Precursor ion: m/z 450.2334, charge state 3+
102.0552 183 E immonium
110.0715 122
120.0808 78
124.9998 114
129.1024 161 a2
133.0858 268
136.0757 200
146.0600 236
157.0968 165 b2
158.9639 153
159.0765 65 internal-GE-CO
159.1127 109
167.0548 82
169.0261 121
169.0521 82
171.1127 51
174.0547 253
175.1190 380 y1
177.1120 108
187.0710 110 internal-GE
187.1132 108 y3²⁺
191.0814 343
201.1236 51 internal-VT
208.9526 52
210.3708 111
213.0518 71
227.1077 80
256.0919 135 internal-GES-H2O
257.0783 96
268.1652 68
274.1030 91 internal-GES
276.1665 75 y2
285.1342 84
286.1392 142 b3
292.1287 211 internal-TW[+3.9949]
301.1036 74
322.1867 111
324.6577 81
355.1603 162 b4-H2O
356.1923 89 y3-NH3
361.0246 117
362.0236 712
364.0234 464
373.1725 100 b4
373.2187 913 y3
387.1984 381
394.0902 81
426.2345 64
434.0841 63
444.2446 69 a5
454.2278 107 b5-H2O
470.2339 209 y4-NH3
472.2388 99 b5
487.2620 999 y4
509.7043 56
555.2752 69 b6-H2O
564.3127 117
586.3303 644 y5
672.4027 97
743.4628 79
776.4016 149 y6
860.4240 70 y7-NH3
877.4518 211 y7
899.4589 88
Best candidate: VGESVTW[+3.9949]VNPTR (90%)
PTMs: oxidation to kynurenine on W7
Calculated mass: 1347.6783 Da
Precursor error: +0.1 ppm
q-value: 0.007
Protein's organism: Nitrososphaera viennensis
Measured neutral mass: 1347.678 Da
Order not shown by the fragments: V1-G2

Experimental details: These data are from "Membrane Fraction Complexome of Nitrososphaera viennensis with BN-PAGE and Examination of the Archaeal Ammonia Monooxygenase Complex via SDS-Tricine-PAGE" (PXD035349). Material from Nitrososphaera viennensis EN76 was analysed. Recorded for this sample: strain: EN76; material: membrane fraction; medium: freshwater medium with ammonium chloride and pyruvate; setting: continuous bioreactor culture; extract: n-dodecyl-beta-D-maltoside solubilised membrane proteins, gel bands. Peptides were produced with trypsin as the protease. Instrument used: Q Exactive HF. The software merged each recognised isotope cluster into one peak at charge 1.